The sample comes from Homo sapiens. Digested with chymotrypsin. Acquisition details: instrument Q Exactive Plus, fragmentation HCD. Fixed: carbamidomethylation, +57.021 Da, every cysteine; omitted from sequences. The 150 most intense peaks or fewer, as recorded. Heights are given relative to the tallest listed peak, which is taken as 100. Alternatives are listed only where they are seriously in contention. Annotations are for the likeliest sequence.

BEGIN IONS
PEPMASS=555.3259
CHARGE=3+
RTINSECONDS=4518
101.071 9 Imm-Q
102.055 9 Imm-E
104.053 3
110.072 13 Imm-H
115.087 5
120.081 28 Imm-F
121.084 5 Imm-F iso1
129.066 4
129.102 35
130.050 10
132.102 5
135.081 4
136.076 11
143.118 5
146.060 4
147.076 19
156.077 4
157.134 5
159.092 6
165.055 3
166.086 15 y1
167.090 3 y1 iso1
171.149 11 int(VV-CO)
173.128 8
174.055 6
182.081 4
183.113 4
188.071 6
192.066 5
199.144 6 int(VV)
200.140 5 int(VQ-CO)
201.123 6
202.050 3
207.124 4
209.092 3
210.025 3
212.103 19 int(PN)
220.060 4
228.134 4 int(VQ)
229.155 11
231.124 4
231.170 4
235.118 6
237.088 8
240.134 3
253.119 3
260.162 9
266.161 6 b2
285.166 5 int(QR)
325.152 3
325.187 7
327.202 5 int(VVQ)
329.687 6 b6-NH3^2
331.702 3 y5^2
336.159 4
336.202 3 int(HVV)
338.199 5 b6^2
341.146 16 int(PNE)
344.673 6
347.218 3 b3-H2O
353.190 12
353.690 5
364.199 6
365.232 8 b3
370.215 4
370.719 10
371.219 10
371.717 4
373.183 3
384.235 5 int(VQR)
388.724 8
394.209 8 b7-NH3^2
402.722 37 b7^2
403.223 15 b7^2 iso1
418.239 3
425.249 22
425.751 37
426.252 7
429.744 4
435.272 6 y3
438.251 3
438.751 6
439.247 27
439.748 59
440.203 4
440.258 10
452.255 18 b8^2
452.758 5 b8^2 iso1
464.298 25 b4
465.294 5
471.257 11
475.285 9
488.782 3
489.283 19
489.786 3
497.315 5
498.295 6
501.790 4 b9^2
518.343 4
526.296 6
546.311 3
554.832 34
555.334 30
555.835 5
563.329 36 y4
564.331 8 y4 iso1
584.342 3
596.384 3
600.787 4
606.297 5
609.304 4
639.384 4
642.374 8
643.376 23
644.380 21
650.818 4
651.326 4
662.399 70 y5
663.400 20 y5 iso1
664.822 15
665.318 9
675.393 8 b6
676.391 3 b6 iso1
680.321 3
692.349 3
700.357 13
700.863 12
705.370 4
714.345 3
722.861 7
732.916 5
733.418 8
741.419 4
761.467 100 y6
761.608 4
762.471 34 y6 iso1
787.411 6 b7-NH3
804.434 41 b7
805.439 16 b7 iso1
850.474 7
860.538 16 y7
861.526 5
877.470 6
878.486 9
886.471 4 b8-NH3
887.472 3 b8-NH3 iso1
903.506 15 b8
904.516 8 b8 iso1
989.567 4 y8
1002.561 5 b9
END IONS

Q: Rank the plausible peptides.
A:
- KHVVPNEVVVQRLF: 99%

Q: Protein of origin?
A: Gelsolin (GSN, P06396), residues 177 to 190; number of other genes with the same peptide: 1.

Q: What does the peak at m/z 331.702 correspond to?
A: m/z 331.702: y5^2, the last 5 residues (VQRLF), charge 2+.

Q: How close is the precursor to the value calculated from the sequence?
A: Since the calculated m/z is 555.3263, the error works out to -0.7 ppm.